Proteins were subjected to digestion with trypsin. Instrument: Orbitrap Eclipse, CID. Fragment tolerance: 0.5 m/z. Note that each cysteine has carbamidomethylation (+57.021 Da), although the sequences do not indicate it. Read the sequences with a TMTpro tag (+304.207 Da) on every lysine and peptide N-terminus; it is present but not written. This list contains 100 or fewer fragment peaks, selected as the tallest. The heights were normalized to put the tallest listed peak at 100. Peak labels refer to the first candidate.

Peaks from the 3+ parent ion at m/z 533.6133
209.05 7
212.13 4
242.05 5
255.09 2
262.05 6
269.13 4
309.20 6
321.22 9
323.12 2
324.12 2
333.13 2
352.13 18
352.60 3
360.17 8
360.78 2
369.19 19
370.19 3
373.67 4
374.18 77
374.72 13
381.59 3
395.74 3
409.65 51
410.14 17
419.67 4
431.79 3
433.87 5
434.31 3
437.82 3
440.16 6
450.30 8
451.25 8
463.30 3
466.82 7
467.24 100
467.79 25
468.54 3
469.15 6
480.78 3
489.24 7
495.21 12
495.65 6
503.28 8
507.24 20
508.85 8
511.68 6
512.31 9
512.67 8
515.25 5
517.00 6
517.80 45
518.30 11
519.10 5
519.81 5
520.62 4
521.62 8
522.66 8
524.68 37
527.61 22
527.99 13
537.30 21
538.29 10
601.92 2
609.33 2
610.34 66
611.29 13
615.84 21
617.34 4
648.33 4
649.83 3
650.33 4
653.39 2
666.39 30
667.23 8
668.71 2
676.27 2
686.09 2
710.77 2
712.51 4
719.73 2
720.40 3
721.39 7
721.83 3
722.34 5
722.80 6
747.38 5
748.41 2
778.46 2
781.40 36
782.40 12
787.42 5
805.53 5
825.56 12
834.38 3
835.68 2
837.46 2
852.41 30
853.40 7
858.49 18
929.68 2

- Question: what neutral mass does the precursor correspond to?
  The value is 1597.818 Da, the product of (m/z − 1.00728) and 3.

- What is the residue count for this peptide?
  12 residues long.

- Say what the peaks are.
  b(6)++ (467.24), b(4)++ (374.18), b(3)+ (610.34), b(5)++ (409.65), y(7)+ (781.40), y(8)+ (852.41), y(6)+ (666.39), precursor-H2O+++ (527.61), y(5)+ (537.30), b(9)++ (615.84), y(3)+ (369.19), y(3)-NH3+ (352.13), b(3)+ isotope (611.29), y(9)++ (495.21), y(7)+ isotope (782.40), y(5)+ isotope (538.29), y(6)+ isotope (667.23), y(8)+ isotope (853.40), y(4)+ (440.16), b(4)+ (747.38), y(3)+ isotope (370.19), b(2)+ (463.30), b(4)+ isotope (748.41)

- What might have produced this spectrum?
  SAFHADEPAPPR
Reliability: 0.99

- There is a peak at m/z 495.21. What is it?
  The ion observed at m/z 495.21 is y(9)++. It represents the last 9 residues (HADEPAPPR), charge 2+.

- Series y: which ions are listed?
  y3, y4, y5, y6, y7, y8 and y9.